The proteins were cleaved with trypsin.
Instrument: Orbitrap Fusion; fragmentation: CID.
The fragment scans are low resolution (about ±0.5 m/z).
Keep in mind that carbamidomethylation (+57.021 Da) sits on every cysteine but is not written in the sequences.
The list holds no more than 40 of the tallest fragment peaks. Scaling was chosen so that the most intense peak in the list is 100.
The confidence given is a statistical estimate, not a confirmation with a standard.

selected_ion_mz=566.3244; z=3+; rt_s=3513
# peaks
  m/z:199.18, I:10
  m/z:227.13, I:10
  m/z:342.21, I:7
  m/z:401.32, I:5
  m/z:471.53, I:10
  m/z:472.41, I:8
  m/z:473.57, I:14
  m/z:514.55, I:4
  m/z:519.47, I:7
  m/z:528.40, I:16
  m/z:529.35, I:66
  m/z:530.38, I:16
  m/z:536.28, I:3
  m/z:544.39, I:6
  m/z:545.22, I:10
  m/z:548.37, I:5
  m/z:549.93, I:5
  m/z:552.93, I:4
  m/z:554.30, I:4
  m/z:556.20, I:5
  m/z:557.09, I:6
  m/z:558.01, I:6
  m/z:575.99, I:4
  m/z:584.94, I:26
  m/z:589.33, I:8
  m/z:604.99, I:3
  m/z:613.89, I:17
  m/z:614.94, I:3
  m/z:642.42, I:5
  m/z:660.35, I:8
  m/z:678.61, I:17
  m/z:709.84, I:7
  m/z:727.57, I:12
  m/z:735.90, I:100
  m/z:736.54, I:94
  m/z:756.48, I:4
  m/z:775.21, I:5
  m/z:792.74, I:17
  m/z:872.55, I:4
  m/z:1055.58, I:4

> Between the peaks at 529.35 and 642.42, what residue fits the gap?
It works out to 113.07, which fits leucine or isoleucine (L/I) (residue mass 113.08).

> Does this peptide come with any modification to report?
No reportable modification.

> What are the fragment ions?
- 199.18: a_2
- 227.13: b_2
- 342.21: b_3
- 401.32: y_3
- 528.40: b_10²⁺ or b_5
- 529.35: y_5
- 530.38: y_5+i
- 584.94: b_11²⁺
- 642.42: y_6
- 678.61: y_13²⁺
- 735.90: y_14²⁺
- 756.48: y_7
- 792.74: y_15²⁺
- 1055.58: b_10

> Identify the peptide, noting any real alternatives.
{"LLDEGRAGENIGALLR": "confident, 99%"}

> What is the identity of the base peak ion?
The peak at m/z 735.90 is y_14²⁺: the last 14 residues (DEGRAGENIGALLR), charge 2+.

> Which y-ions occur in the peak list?
y3, y5, y6, y7, y13, y14 and y15.

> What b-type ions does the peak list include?
b2, b3, b10 and b11.

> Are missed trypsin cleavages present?
1 altogether: after R6.